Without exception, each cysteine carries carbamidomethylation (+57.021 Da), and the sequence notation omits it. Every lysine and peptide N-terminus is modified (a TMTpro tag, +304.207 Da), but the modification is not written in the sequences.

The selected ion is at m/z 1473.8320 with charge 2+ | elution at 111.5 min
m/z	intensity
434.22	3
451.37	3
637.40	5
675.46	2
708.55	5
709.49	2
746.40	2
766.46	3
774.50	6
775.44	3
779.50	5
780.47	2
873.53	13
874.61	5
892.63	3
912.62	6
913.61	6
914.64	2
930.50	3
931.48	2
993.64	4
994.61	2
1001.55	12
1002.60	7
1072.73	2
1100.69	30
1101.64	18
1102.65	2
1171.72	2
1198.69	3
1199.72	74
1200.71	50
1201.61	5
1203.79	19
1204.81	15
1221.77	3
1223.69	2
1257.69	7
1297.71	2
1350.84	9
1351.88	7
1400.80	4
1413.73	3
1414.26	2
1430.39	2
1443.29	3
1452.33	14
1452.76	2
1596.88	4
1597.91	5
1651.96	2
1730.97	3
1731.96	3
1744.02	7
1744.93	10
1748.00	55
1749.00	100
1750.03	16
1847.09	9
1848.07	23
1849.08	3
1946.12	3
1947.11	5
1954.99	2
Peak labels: 451.37 [y1], 637.40 [y2], 708.55 [y3], 779.50 [y4], 892.63 [y5], 993.64 [y6], 1203.79 [y8], 1350.84 [y9], 1748.00 [y12], 1847.09 [y13], 1946.12 [y14], 434.22 [b1], 675.46 [b4], 774.50 [b5], 873.53 [b6], 930.50 [b7], 1001.55 [b8], 1100.69 [b9], 1199.72 [b10], 1596.88 [b13], 1744.02 [b14], 1730.97 [y12-NH3], 912.62 [b7-H2O], 746.40 [a5], 1072.73 [a9], 1171.72 [a10], 709.49 [y3 M+1], 775.44 [b5 M+1], 780.47 [y4 M+1], 994.61 [y6 M+1], 1002.60 [b8 M+1], 1101.64 [b9 M+1], 1200.71 [b10 M+1], 1204.81 [y8 M+1], 1351.88 [y9 M+1], 1731.96 [y12-NH3 M+1]
ID: EPSGVVGAVVPWNFPLTLAAWK (confidence 90%)
Modifications: only the fixed ones
Chemical formula: C129[13C]14H218N28[15N]4O34
Precursor error: -5.8 ppm
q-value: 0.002
From protein: Aldehyde dehydrogenase (KY5_2591, A0A291Q7D2)

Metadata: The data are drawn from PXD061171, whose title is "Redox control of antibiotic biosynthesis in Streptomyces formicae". Species sampled: Streptomyces formicae. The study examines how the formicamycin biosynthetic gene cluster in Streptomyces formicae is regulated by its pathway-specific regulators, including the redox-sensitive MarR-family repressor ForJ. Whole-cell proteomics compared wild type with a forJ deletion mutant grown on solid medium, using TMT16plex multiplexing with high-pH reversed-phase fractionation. Recorded for this sample: material: whole-cell biomass; medium: SFM agar; time: 5 days growth. Enzyme used for proteolysis: trypsin. Measured on Orbitrap Eclipse (CID). Fragment tolerance: 0.5 m/z.